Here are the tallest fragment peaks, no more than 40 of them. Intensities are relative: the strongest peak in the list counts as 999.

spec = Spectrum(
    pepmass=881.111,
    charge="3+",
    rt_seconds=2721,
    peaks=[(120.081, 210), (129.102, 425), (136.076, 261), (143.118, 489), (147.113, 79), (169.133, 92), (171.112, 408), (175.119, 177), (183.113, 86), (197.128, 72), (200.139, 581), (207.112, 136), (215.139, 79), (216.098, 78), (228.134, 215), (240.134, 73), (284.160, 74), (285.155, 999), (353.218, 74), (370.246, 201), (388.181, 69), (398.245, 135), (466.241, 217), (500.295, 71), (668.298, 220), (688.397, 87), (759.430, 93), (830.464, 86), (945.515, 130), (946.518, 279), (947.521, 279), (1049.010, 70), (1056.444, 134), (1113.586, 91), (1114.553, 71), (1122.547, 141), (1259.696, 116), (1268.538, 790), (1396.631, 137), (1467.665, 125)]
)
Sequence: GLNIFNTSLTLAKPDTATDSDYQR (confidence 90%)
Mods: none | Formula: C114H181N31O41 | Calculated monoisotopic mass: 2640.3031 Da | Bonds covered: 11 of 23 | From protein: Aminopeptidase N (PCOR1329_LOCUS81230, A0ABN9XZG9) | Observed mass: 2640.311 Da | Order not shown by the fragments: G1-L2, N6-L11, P14-D15, T16-D19, S20-D21, Y22-Q23
Peak labels: 175.119 y1; 466.241 y3; 668.298 y5; 1056.444 y9; 1268.538 y11; 1396.631 y12; 1467.665 y13; 1049.010 y19^2; 1122.547 y20^2; 171.112 b2; 285.155 b3; 398.245 b4; 143.118 a2; 370.246 a4; 197.128 internal LT-18; 200.139 internal AK; 215.139 internal LT; 216.098 internal NT; 228.134 internal LN; 120.081 imm. F; 136.076 imm. Y

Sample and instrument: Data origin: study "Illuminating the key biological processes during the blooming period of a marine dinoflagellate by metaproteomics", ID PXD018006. Biological source: Prorocentrum donghaiense. Recorded for this sample: material: cells (field phytoplankton); setting: coastal sea, dinoflagellate bloom area; extract: tryptic peptides, high-pH reversed-phase fraction. Protease used: trypsin. Fragmentation by HCD; spectra measured on Q Exactive HF.